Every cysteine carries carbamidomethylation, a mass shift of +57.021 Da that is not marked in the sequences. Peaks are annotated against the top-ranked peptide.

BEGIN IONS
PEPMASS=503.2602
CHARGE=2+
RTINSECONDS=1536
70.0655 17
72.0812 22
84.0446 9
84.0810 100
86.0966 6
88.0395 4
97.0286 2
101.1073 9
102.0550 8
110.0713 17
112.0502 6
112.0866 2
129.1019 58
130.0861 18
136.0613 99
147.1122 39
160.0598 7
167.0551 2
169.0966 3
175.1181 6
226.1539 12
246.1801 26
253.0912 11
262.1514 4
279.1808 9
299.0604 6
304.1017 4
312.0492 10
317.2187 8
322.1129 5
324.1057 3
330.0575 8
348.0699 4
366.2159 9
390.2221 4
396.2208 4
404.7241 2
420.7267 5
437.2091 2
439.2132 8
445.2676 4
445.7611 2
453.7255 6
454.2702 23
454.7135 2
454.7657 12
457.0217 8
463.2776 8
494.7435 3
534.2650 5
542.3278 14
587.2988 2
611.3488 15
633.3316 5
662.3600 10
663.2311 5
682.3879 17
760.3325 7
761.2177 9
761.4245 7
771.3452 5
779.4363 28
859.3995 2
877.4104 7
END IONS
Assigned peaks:
147.1122  y1
246.1801  y2
317.2187  y3
542.3278  y5
877.4104  y8
439.2132  y8 2+
226.1539  b2
760.3325  b7
859.3995  b8
129.1019  y1-H2O
130.0861  y1-NH3
611.3488  y6-H3PO4
682.3879  y7-H3PO4
779.4363  y8-H3PO4
390.2221  y8-H3PO4 2+
279.1808  b3-H2O
366.2159  b4-H3PO4
662.3600  b7-H3PO4
761.4245  b8-H3PO4
101.1073  a1
454.2702  precursor-H3PO4 2+
494.7435  precursor-NH3 2+
396.2208  PQAV internal
70.0655  immonium P
72.0812  immonium V
84.0446  immonium Q-NH3
84.0810  immonium K-NH3
Rank 1: KPAS[Phospho]PQAVK (confidence 99%)
PTMs: phosphorylation on S4 | Calculated monoisotopic mass: 1004.5056 Da | Bond coverage: 6 of 8 | Measured neutral mass: 1004.506 Da

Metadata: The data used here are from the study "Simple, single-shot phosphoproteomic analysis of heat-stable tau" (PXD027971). Organisms in this study: Macaca mulatta and Rattus norvegicus. Digestion: trypsin. The instrument used was Q Exactive.